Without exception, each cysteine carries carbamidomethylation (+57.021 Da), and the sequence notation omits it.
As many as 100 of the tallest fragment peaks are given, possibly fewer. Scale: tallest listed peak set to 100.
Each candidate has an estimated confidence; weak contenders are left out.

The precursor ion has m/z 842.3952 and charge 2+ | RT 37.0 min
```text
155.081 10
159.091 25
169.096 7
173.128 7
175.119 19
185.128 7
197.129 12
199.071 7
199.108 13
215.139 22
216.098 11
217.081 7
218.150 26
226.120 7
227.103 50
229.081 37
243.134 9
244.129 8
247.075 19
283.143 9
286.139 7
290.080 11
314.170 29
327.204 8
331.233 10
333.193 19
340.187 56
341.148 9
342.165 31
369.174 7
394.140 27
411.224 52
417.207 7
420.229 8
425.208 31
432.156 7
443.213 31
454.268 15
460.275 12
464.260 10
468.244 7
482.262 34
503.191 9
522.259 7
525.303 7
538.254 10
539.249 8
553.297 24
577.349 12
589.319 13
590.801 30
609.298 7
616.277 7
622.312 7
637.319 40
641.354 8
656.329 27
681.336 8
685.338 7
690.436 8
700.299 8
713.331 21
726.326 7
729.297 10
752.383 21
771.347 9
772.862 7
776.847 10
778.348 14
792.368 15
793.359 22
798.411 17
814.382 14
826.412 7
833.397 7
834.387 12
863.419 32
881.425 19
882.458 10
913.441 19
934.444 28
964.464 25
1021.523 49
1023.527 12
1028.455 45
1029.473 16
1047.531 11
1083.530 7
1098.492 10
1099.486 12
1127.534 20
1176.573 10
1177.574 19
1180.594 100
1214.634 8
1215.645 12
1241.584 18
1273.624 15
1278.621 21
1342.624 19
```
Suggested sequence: (+42.01)-GEITNVM(+15.99)EYEEIAK
Estimated probability: 0.99
Alternative assignments: none close
Formula: C72H114N16O28S
Explained intensity: 29%
Source protein: (S)-2-hydroxy-acid oxidase (LOC107817582, A0A1S4CCT3)
Stretches of unproven order: G1-E2, A13-K14
Peak assignments:
218.150: y2
229.081: b2
314.170: a3
331.233: y3
342.165: b3
425.208: b4-H2O
443.213: b4
460.275: y4
539.249: b5-H2O
589.319: y5
656.329: b6
752.383: y6
833.397: parent-H2O++
863.419: y7-H2O
881.425: y7
964.464: y8-CH4SO
1028.455: y8
1127.534: y9
1177.574: y10-CH4SO
1241.584: y10
1278.621: y11-CH4SO
1342.624: y11

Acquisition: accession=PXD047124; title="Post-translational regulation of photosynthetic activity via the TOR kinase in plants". The material is from Nicotiana benthamiana. Recorded for this sample: material: leaf; treatment: biotin labelling; time: 2 h; extract: streptavidin enrichment of biotinylated proteins. Digestion protease: trypsin. Precursors were fragmented using HCD; instrument: Q Exactive.